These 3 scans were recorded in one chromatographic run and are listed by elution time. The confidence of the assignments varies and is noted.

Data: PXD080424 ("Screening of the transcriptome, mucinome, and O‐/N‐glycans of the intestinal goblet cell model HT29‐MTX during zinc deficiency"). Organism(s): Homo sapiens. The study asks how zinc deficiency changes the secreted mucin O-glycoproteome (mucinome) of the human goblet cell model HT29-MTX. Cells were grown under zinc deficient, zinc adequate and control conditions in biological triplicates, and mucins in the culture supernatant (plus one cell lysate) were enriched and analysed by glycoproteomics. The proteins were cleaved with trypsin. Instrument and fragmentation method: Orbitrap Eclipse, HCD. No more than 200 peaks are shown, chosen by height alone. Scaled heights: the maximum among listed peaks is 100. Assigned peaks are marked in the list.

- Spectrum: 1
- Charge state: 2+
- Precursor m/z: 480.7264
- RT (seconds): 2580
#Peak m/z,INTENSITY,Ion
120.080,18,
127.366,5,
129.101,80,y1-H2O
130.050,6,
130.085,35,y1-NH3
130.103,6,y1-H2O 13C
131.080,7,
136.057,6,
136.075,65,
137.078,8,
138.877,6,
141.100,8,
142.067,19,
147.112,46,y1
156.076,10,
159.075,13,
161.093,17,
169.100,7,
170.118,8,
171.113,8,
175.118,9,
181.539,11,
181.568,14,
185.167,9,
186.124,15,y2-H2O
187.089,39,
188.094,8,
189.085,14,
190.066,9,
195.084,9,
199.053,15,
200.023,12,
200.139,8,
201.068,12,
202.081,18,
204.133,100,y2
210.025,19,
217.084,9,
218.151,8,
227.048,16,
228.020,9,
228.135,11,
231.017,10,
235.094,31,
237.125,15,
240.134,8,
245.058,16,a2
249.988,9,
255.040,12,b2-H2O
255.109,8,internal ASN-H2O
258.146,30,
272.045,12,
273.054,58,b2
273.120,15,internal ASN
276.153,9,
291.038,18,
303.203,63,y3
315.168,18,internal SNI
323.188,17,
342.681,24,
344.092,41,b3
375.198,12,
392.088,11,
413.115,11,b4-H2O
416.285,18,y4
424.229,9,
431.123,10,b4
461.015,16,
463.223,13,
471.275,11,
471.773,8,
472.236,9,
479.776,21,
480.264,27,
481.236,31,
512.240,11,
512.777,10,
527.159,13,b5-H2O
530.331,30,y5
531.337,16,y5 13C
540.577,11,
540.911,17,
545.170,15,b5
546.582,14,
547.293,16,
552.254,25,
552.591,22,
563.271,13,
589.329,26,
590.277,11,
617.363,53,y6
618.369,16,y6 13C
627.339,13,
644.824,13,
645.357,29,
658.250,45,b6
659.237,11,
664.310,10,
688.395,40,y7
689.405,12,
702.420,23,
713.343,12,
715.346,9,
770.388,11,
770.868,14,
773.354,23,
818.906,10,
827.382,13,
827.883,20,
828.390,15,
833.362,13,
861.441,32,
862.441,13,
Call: C(+39.99)EASNIVGK
P(correct): 0.75
Competing matches: none in contention

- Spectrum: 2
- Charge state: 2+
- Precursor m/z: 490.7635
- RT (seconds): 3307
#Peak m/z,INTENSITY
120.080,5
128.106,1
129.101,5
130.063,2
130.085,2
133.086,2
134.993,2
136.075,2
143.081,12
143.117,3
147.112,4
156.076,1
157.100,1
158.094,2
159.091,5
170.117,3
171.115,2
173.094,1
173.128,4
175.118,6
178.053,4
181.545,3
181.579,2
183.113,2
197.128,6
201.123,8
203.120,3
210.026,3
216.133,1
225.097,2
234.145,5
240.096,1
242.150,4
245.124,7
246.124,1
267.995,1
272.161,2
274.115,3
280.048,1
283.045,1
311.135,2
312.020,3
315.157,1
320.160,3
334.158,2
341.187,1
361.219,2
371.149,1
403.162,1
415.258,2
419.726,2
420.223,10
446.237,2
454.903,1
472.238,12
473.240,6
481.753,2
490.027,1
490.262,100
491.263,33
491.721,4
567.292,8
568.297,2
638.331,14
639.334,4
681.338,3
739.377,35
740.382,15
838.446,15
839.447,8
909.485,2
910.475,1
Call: no confident match

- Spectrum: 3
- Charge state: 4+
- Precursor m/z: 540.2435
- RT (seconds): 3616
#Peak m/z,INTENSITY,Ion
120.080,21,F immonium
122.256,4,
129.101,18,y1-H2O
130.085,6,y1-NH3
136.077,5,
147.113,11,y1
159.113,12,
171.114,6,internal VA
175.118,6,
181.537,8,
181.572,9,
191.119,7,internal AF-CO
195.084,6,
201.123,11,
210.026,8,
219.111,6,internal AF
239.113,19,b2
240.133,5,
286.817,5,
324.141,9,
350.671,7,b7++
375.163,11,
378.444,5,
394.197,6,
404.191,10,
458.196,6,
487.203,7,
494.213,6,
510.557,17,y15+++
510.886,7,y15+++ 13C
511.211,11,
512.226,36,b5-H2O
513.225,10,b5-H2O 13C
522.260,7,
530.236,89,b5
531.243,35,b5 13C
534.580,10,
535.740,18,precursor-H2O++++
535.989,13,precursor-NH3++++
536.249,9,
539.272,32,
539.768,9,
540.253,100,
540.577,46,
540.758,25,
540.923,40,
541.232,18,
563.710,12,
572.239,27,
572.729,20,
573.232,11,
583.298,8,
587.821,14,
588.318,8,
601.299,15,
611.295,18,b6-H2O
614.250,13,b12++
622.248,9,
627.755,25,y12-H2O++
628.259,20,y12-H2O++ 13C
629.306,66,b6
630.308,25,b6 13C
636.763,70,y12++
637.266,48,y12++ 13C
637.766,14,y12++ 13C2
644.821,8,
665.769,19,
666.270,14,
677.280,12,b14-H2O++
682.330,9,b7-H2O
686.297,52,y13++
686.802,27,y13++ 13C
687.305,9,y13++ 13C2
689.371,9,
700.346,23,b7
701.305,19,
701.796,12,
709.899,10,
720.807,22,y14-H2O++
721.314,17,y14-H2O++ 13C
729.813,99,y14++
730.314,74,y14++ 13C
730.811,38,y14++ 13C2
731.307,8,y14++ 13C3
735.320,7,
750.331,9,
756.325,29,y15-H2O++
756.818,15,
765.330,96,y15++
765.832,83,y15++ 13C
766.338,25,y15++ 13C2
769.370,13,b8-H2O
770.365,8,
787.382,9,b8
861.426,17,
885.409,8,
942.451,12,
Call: HTFSGVASVESSSGEAFHVGK, carrying a calcium ion in place of two protons (+37.947 Da) at an undetermined site
P(correct): 0.40
Competing matches: none in contention